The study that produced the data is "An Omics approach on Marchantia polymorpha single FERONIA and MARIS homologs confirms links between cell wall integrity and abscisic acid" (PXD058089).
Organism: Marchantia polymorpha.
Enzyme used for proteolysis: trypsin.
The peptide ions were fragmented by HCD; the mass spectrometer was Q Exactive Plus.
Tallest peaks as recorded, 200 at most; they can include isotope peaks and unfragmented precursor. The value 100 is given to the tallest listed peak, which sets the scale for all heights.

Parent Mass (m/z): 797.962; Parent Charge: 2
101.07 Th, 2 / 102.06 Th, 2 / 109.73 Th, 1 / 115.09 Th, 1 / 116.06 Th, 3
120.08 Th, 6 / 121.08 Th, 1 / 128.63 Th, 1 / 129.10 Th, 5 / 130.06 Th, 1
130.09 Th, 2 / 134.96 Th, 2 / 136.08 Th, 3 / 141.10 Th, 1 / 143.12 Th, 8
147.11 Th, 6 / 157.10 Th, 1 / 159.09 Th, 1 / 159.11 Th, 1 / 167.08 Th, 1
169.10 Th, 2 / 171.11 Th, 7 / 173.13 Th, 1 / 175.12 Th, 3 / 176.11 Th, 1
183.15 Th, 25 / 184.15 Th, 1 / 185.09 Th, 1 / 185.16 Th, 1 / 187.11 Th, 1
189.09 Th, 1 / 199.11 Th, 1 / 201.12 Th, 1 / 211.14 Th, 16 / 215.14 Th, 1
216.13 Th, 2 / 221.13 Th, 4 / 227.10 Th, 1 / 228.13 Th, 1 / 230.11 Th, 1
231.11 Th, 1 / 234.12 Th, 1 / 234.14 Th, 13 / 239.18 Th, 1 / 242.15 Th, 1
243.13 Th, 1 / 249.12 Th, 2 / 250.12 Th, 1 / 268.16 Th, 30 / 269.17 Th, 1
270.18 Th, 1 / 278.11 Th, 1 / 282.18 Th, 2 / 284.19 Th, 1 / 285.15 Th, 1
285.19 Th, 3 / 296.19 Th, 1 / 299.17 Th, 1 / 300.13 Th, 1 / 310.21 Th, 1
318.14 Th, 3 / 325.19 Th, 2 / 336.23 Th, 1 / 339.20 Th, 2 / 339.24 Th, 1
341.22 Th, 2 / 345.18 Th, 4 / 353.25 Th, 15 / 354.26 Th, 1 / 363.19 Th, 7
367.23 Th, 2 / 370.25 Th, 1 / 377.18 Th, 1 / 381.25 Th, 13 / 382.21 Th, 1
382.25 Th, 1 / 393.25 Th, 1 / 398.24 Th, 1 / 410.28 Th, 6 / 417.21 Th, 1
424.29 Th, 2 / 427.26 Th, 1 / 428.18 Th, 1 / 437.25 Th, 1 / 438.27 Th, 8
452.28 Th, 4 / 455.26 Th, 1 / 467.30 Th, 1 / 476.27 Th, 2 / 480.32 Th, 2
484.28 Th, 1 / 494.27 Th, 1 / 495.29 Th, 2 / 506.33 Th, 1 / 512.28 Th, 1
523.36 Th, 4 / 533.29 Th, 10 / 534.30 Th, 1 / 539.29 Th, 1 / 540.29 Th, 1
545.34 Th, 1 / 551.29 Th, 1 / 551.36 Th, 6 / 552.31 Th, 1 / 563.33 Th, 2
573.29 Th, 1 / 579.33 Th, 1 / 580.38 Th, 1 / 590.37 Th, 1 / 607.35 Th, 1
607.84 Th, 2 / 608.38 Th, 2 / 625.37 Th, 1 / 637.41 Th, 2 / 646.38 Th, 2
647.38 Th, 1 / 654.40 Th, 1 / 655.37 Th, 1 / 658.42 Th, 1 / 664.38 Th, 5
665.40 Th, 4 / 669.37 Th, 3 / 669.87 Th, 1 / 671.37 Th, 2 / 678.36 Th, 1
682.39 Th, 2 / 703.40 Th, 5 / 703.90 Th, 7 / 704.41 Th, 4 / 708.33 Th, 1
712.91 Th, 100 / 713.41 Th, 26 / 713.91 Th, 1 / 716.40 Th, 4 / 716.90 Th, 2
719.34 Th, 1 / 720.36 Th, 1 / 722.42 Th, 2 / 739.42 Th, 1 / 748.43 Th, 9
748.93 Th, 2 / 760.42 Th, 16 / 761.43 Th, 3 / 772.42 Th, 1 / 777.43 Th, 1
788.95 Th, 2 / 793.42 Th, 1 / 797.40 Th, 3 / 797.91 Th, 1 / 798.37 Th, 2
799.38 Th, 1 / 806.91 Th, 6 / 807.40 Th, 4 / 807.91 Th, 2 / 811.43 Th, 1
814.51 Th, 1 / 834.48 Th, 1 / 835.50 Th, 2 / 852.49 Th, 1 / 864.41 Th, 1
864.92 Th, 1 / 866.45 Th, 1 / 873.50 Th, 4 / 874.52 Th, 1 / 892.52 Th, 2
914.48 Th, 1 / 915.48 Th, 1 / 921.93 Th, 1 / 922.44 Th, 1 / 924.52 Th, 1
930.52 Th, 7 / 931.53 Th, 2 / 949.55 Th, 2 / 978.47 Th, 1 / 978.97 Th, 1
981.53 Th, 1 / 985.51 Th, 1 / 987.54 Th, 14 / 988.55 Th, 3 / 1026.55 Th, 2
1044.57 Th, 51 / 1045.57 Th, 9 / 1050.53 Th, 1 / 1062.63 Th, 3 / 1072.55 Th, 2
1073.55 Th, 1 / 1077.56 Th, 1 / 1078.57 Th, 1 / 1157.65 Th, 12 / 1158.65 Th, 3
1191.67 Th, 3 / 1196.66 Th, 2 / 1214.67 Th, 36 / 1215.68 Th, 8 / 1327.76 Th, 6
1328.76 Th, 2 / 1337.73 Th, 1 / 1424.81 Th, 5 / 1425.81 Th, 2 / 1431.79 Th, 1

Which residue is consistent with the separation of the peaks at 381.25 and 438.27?
They sit 57.02 apart, and that matches glycine (G) (residue mass 57.02).

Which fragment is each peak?
| m/z | ion |
|---|---|
| 147.11 | y1 |
| 234.14 | y2 |
| 363.19 | y3 |
| 476.27 | y4 |
| 533.29 | y5 |
| 646.38 | y6 |
| 703.40 | y7 |
| 760.42 | y8 |
| 873.50 | y9 |
| 437.25 | y9^2 |
| 930.52 | y10 |
| 987.54 | y11 |
| 1044.57 | y12 |
| 1157.65 | y13 |
| 579.33 | y13^2 |
| 1214.67 | y14 |
| 607.84 | y14^2 |
| 1327.76 | y15 |
| 664.38 | y15^2 |
| 1424.81 | y16 |
| 712.91 | y16^2 |
| 748.43 | y17^2 |
| 171.11 | b2 |
| 268.16 | b3 |
| 381.25 | b4 |
| 438.27 | b5 |
| 551.36 | b6 |
| 608.38 | b7 |
| 665.40 | b8 |
| 722.42 | b9 |
| 835.50 | b10 |
| 892.52 | b11 |
| 949.55 | b12 |
| 1062.63 | b13 |
| 129.10 | y1-H2O |
| 130.09 | y1-NH3 |
| 216.13 | y2-H2O |
| 345.18 | y3-H2O |
| 1026.55 | y12-H2O |
| 1196.66 | y14-H2O |
| 655.37 | y15-H2O^2 |
| 703.90 | y16-H2O^2 |
| 739.42 | y17-H2O^2 |
| 590.37 | b7-H2O |
| 143.12 | a2 |
| 353.25 | a4 |
| 410.28 | a5 |
| 523.36 | a6 |
| 580.38 | a7 |
| 637.41 | a8 |
| 788.95 | p-H2O^2 |
| 141.10 | internal-AP-CO |
| 169.10 | internal-AP |
| 183.15 | internal-PL-CO |
| 211.14 | internal-PL |
| 215.14 | internal-IE-CO |
| 228.13 | internal-GLG |
| 243.13 | internal-IE |
| 282.18 | internal-APL |
| 284.19 | internal-LGL |
| 285.15 | internal-GLGG |
| 339.20 | internal-APLG |
| 341.22 | internal-LGLG |
| 495.29 | internal-PLGLGG |
| 102.06 | Imm-E |
| 184.15 | internal-PL-CO 13C |
| 269.17 | b3 13C |
| 354.26 | a4 13C |
| 382.25 | b4 13C |
| 534.30 | y5 13C |
| 647.38 | y6 13C |
| 704.41 | y16-H2O^2 13C |
| 713.41 | y16^2 13C |
| 713.91 | y16^2 13C2 |
| 748.93 | y17^2 13C |
| 761.43 | y8 13C |
| 931.53 | y10 13C |
| 988.55 | y11 13C |
| 1045.57 | y12 13C |
| 1158.65 | y13 13C |
| 1215.68 | y14 13C |
| 1328.76 | y15 13C |
| 1425.81 | y16 13C |

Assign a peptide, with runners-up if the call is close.
VAPLGLGGGLGGLGIESK (very strong)

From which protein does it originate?
Clu domain-containing protein (Mp_6g08800, A0AAF6BQ08), residues 1473 to 1490.

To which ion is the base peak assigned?
The ion y16^2 accounts for m/z 712.91: the last 16 residues (PLGLGGGLGGLGIESK), charge 2+.

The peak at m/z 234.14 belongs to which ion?
Peak m/z 234.14 -> y2: the last 2 residues (SK), charge 1+.